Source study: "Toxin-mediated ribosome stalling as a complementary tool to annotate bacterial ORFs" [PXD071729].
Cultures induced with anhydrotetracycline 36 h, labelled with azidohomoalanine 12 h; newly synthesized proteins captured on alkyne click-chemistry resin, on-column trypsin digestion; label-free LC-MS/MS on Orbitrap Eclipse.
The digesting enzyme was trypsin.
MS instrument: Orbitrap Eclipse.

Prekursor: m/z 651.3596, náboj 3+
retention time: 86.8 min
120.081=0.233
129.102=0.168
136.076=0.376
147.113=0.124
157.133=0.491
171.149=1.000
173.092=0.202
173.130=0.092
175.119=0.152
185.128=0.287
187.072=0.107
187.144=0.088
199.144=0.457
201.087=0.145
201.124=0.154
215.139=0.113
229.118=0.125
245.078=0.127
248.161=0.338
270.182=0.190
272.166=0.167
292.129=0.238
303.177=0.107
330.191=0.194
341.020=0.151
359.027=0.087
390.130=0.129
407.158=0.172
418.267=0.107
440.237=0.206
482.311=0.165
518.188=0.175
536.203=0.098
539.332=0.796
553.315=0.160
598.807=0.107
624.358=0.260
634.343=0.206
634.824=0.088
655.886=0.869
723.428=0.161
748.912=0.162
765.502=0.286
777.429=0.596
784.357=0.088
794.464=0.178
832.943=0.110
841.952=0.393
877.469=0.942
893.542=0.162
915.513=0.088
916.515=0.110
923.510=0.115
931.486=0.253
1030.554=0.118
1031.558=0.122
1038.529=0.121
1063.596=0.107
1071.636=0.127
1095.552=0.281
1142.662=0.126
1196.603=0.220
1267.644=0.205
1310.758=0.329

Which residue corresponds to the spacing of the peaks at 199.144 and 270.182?
The difference is 71.038, which corresponds to alanine (A), residue mass 71.037.

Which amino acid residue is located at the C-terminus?
Lysine, i.e. K.

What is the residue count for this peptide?
Its length is 20 residues.

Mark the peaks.
147.113 is y1 +K; 248.161 is y2 +T; 418.267 is y4 +GI; 1071.636 is y10; 1310.758 is y13 +PAA; 655.886 is y13(2+); 748.912 is y15(2+) +GE; 777.429 is y16(2+) +G; 841.952 is y17(2+) +E; 877.469 is y18(2+) +A; 199.144 is b2 +VV; 270.182 is b3 +A; 129.102 is y1-H2O; 201.124 is y4-NH3(2+); 832.943 is y17-H2O(2+); 171.149 is a2; 173.092 is internal AE-CO; 187.072 is internal EG; 187.144 is internal IT-CO; 201.087 is internal AE; 215.139 is internal IT

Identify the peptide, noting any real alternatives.
VVAEGGEPAAGRPVLMGITK
Certainty: secure, 99%
Looks chimeric with: EDYQILGPLPR, charge 2, m/z 650.85; its peaks: 175.119 is y1; 245.078 is b2; 482.311 is y4; 536.203 is b4; 539.332 is y5; 765.502 is y7